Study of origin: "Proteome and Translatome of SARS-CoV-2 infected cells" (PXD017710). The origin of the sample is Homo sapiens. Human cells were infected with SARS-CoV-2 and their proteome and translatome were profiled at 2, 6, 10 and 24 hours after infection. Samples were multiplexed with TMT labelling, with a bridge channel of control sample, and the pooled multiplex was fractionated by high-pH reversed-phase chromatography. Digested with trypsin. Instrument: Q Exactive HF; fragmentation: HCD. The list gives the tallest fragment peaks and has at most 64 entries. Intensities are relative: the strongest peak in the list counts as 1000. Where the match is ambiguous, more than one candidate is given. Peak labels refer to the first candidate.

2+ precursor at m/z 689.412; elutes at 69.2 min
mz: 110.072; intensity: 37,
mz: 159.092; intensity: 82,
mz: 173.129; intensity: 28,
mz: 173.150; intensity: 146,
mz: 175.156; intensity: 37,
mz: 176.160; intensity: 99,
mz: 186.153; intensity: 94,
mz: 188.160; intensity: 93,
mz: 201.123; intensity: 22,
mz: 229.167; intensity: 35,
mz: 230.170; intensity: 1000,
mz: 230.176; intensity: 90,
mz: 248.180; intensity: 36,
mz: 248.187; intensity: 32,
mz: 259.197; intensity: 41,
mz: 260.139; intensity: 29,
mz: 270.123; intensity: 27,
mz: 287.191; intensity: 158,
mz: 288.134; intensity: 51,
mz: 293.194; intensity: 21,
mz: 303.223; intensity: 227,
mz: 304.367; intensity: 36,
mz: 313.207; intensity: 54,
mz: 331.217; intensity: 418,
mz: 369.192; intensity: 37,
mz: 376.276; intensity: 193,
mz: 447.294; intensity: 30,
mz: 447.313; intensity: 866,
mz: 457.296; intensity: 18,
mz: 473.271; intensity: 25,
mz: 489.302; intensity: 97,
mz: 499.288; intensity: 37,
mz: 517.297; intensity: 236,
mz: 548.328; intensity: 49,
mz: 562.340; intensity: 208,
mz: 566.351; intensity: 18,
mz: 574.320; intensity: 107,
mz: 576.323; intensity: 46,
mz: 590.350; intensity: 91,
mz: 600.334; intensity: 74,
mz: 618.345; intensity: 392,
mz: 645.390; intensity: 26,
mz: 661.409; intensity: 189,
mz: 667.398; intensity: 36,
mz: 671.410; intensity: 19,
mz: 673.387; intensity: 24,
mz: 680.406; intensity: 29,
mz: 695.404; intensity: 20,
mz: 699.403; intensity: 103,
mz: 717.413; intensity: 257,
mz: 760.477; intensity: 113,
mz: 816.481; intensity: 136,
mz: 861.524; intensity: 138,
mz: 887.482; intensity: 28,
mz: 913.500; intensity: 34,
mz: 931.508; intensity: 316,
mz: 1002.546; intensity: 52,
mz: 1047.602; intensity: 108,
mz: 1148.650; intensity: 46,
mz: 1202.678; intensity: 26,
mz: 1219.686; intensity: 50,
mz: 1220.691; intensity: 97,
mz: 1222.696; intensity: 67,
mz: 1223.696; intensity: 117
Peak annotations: 376.276 y1 +K[TMT6plex]; 447.313 y2 +A; 562.340 y3 +D; 661.409 y4 +V; 760.477 y5 +V; 861.524 y6 +T; 1047.602 y7 +W; 331.217 b1 +[TMT6plex]-T; 517.297 b2 +W; 618.345 b3 +T; 717.413 b4 +V; 816.481 b5 +V; 931.508 b6 +D; 1002.546 b7 +A; 499.288 b2-H2O; 600.334 b3-H2O; 699.403 b4-H2O; 913.500 b6-H2O; 303.223 a1; 489.302 a2; 590.350 a3; 680.406 p-H2O^2+; 173.129 internal TV-CO; 201.123 internal TV; 260.139 internal WT-CO; 270.123 internal WT-H2O; 288.134 internal WT; 159.092 imm W; 230.170 cleaved tag
Assignment: [TMT6plex]-TWTVVDAK[TMT6plex] [0.99]
PTMs: a TMT 6/10/11-plex tag on the N-terminus and a TMT 6/10/11-plex tag on K8
Molecular formula: C58[13C]8H106N12[15N]2O17
Calculated monoisotopic mass: 1376.8069 Da
Matched intensity: 75%
Protein match: X-ray repair cross-complementing protein 5 (XRCC5, P13010)
Residues: 275-282
Protein's organism: Homo sapiens
Precursor neutral mass: 1376.809 Da
Residues the ladder does not order: none